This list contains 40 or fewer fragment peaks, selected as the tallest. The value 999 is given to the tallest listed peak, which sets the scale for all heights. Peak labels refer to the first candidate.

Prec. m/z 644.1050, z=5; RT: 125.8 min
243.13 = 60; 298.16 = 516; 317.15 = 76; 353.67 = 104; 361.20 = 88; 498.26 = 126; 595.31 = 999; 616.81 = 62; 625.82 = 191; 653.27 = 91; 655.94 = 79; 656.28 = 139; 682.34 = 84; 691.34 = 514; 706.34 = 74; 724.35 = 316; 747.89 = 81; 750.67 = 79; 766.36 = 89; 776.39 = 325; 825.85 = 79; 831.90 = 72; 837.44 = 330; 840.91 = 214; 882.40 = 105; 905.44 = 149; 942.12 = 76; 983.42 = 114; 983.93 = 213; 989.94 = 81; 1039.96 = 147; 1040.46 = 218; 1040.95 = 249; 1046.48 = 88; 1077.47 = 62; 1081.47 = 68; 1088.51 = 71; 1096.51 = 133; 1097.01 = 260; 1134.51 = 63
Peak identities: 361.20 (y2) | 498.26 (y3) | 595.31 (y4) | 298.16 (y4^2) | 724.35 (y5) | 837.44 (y6) | 706.34 (y5-18) | 353.67 (y5-18^2) | 317.15 (internal-TSQ)
Best match: GMTSQMVEKNEHYRSEMDLLLEPHWR
Estimated probability: 0.60
Other possibilities: none of these [0.40]
Precursor neutral mass: 3215.489 Da

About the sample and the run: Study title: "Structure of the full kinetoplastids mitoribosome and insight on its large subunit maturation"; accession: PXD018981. Organisms in this study: Leishmania tarentolae and Trypanosoma cruzi cruzi. Proteins were subjected to digestion with trypsin. The data come from Q Exactive.